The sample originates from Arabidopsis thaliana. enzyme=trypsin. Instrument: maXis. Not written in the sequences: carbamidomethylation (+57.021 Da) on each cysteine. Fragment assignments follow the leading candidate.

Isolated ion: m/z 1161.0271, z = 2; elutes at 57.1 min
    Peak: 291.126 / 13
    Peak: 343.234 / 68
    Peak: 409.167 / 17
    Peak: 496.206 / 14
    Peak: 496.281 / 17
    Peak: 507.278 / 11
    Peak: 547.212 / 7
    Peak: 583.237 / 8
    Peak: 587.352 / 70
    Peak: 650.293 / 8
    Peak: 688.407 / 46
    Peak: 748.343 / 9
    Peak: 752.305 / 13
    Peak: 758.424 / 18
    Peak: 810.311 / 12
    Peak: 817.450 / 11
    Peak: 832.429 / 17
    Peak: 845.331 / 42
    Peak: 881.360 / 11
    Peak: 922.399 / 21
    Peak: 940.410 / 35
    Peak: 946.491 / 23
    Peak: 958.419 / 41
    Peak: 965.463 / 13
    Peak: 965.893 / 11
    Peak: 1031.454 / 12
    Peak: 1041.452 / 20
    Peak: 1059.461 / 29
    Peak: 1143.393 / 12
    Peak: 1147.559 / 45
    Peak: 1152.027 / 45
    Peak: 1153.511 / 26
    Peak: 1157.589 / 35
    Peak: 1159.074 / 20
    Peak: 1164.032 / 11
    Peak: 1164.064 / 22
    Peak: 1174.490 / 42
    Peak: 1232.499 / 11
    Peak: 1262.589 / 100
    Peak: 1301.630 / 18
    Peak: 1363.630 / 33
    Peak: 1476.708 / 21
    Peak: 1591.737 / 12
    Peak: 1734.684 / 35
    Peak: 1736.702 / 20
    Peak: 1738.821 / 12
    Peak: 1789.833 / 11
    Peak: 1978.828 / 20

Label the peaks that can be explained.
343.234 = y3; 587.352 = y5; 688.407 = y6; 817.450 = y7; 946.491 = y8; 1147.559 = y11; 1262.589 = y12; 1363.630 = y13; 1476.708 = y14; 1591.737 = y15; 1738.821 = y16; 409.167 = b4; 496.206 = b5; 583.237 = b6; 845.331 = b8; 958.419 = b9; 1059.461 = b10; 1174.490 = b11; 1734.684 = b17; 1978.828 = b19; 940.410 = b9-18; 1041.452 = b10-18; 1152.027 = precursor-18(2+)

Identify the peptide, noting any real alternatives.
- FSSSSSFDLTN(+0.98)GGSEETPFPVK: 99%

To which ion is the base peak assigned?
Assignment for m/z 1262.589: y12, i.e. the last 12 residues (NGGSEETPFPVK), charge 1+.

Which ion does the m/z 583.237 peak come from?
At m/z 583.237 the ion is b6, which denotes the first 6 residues (FSSSSS), charge 1+.